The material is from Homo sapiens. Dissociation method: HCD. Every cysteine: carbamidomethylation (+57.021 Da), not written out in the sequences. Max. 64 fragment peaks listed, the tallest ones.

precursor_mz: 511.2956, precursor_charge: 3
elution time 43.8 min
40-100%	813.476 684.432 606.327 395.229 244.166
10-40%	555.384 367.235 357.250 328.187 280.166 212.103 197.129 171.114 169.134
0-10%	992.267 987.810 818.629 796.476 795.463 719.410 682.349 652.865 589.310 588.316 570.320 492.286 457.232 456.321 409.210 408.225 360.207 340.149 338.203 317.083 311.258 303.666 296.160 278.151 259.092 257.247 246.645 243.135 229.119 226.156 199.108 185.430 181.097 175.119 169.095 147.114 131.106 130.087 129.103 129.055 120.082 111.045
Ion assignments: {"129.10": "y1-H2O", "130.09": "y1-NH3", "147.11": "y1", "169.13": "internal PV-CO", "171.11": "a2", "181.10": "b2-H2O", "197.13": "internal PV", "199.11": "b2", "212.10": "internal PN", "226.16": "y2-H2O", "229.12": "internal EV", "243.14": "internal IE", "244.17": "y2", "259.09": "internal EE", "278.15": "b3-H2O", "296.16": "b3", "328.19": "internal EVV", "357.25": "y3", "367.24": "a4", "395.23": "b4", "408.23": "internal PVPN", "456.32": "y4", "457.23": "internal EEVV", "492.29": "b5", "555.38": "y5", "588.32": "b6-H2O", "606.33": "b6", "684.43": "y6", "719.41": "b7", "795.46": "y7-H2O", "813.48": "y7"}
Possible peptides:
1) PTPVPNIEEVVLPK	near certain
Modifications: none
Elemental formula: C71H118N16O21
Calculated monoisotopic mass: 1530.8657 Da
Error: -0.5 ppm
Bonds covered: 12 of 13